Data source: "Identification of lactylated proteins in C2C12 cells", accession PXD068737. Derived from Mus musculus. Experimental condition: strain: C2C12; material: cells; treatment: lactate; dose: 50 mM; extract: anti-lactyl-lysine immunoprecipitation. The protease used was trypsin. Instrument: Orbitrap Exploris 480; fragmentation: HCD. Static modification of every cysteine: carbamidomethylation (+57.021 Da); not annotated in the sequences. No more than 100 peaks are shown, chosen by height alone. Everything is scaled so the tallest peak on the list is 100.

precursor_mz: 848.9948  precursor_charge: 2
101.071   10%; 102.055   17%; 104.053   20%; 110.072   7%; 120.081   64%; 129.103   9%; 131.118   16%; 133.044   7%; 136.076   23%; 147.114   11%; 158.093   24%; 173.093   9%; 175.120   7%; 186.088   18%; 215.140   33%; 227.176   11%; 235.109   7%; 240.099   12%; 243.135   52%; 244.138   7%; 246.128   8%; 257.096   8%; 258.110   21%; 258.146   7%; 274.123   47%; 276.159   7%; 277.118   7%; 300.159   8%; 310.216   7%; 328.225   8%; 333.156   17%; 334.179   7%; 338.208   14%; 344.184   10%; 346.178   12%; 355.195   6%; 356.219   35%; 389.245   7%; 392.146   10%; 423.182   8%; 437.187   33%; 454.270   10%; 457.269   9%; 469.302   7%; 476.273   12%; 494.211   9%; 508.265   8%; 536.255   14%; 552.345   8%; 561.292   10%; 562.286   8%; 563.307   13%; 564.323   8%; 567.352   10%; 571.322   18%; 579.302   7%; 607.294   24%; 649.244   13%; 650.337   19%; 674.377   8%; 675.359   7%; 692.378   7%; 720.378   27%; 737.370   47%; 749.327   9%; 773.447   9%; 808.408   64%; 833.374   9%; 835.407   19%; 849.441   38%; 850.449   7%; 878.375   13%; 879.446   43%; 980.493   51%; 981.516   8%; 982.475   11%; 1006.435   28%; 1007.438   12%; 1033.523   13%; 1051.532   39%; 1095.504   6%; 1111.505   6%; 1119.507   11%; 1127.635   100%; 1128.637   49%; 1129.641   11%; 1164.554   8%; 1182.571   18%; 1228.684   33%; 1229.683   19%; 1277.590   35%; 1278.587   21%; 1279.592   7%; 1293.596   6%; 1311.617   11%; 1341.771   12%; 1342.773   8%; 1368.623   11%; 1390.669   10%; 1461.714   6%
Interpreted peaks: y1+ +K at 147.114, y5+ at 561.292, y6+ +I at 674.377, y7+ +V at 773.447, y11+ at 1127.635, y11++ at 564.323, y12+ +T at 1228.684, y13+ +L at 1341.771, b2+ +Q(deam)L at 243.135, b3+ +L at 356.219, b4+ +L at 469.302, y1-H2O+ at 129.103, b3-H2O+ at 338.208, b5-H2O+ at 552.345, a1+ at 102.055, a2+ at 215.140, a3+ at 328.225, int(SAV) at 258.146, int(PSAVV) at 454.270, int(PSAVVI) at 567.352, b2+ 13C at 244.138, y11+ 13C at 1128.637, y11+ 13C2 at 1129.641, y12+ 13C at 1229.683, y13+ 13C at 1342.773
Leading candidate: Q(deam)LLLTPSAVVIVEDAK (high)
Mods: deamidation on Q1
Formula: C77H133N17O25
Precursor mass error: +5.4 ppm
Share of listed intensity explained: 29%
Cleavages seen: 8 of 15